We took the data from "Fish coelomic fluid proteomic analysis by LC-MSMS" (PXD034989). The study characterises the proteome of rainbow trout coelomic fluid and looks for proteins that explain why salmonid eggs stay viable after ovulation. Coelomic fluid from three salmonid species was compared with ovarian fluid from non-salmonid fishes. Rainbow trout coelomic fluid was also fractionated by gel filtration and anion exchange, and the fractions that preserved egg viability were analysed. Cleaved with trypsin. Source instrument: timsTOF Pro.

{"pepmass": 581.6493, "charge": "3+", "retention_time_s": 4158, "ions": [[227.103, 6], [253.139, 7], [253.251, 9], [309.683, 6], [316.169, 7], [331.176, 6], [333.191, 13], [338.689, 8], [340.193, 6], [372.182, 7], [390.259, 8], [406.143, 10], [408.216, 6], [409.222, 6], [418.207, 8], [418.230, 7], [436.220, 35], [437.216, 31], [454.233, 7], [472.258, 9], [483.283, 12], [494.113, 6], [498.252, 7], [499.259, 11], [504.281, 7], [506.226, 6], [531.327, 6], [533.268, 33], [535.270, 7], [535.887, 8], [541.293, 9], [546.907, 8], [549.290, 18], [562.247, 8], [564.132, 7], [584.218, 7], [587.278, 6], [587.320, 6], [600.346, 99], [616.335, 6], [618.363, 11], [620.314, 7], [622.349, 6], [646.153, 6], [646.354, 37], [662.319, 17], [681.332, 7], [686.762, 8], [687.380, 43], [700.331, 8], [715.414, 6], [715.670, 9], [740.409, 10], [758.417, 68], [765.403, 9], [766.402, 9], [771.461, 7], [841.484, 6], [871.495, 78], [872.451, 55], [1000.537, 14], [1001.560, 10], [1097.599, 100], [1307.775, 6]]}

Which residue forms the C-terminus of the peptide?
Residue: lysine (K).

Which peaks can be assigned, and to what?
y(2) (333.191), y(5) (600.346), y(6) (687.380), y(7) (758.417), y(8) (871.495), y(9) (1000.537), y(10) (1097.599), b(4) (436.220), b(5) (533.268), b(6) (646.354), b(8) (872.451), y(2)-NH3 (316.169), y(7)-H2O (740.409), b(4)-H2O (418.207), a(6) (618.363), internal PE (227.103), internal PEIAS (498.252)

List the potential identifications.
#1 SGKYPIPEIASPGIWK: 90%

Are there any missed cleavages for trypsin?
Total missed: 1 (after K3).

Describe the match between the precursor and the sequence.
The calculated m/z comes out at 581.6540, for an error of -8.2 ppm.

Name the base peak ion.
The peak at m/z 1097.599 belongs to y(10), i.e. the last 10 residues (PEIASPGIWK), charge 1+.